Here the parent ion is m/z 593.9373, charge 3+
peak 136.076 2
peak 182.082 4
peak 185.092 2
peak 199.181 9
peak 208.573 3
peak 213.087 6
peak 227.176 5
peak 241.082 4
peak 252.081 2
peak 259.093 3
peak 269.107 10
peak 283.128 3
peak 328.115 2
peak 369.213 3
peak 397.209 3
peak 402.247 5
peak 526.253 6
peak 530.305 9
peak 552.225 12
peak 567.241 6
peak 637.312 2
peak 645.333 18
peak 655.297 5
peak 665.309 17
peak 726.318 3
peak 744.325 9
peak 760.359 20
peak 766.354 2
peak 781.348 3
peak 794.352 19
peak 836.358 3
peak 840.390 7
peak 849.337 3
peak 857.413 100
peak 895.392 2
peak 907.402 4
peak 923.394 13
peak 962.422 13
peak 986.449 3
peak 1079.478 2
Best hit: MHPDALEEPDDQNRI
Probability correct: 99%
Modified residues: none
Formula: C73H114N22O28S
Calculated mass: 1778.7894 Da
Precursor mass error: +0.4 ppm
Matched intensity: 78%
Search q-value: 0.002
Protein's organism: Homo sapiens
Stretches of unproven order: M1-H2, P3-A5, N13-I15
Peak assignments:
185.092 internal-PD-28
213.087 internal-PD
241.082 internal-EE-18
259.093 internal-EE
269.107 b2
328.115 internal-PDD
397.209 internal-PDAL
402.247 y3
526.253 internal-PDALE
530.305 y4
552.225 b5
637.312 a6
645.333 y5
655.297 internal-PDALEE
665.309 b6
726.318 internal-PDDQNR
760.359 y6
766.354 a7
794.352 b7
840.390 y7-17
857.413 y7
923.394 b8
986.449 y8

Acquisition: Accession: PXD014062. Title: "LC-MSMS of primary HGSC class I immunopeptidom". Sample source (organism): Homo sapiens. The sample: material: ovarian tumor tissue; clinical group: high-grade serous ovarian carcinoma; extract: MHC class I immunoprecipitated peptides (W6/32). There was no protease digestion in this experiment. Acquired on Q Exactive HF.